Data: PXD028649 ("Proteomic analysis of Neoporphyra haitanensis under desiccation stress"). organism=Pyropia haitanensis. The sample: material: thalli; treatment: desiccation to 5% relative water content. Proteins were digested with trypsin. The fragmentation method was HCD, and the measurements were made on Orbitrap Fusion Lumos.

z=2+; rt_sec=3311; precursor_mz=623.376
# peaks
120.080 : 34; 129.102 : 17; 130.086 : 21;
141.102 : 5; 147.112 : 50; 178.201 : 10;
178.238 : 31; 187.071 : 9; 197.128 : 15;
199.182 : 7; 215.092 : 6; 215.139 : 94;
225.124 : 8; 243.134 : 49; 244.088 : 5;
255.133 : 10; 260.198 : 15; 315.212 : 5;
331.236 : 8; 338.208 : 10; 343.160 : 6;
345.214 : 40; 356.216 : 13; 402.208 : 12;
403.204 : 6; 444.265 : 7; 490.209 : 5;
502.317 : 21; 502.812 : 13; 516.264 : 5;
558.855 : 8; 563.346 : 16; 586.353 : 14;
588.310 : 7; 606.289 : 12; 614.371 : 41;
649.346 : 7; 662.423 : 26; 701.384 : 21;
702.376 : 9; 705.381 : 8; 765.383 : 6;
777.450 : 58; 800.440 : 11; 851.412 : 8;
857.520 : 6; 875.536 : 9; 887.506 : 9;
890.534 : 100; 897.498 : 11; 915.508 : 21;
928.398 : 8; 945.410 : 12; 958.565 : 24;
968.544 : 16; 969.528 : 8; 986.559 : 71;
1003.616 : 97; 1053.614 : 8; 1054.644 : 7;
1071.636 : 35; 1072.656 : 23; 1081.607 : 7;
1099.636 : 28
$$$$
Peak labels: {"147.112": "y1 +K", "260.198": "y2 +I", "331.236": "y3 +A", "777.450": "y7", "890.534": "y8 +L", "1003.616": "y9 +I", "502.317": "y9^2+", "558.855": "y10^2+ +I", "243.134": "b2 +EI", "356.216": "b3 +I", "705.381": "b6 +LD[Cation:Na]V", "915.508": "b8 +PL", "986.559": "b9 +A", "1099.636": "b10 +I", "129.102": "y1-H2O", "130.086": "y1-NH3", "225.124": "b2-H2O", "338.208": "b3-H2O", "588.310": "b5-H2O", "897.498": "b8-H2O", "968.544": "b9-H2O", "1081.607": "b10-H2O", "215.139": "a2", "958.565": "a9", "614.371": "precursor-H2O^2+", "197.128": "int(VP)"}
Hits:
1. EIILDVPLAIK + a sodium ion in place of a proton (+21.982 Da) (site open) - probable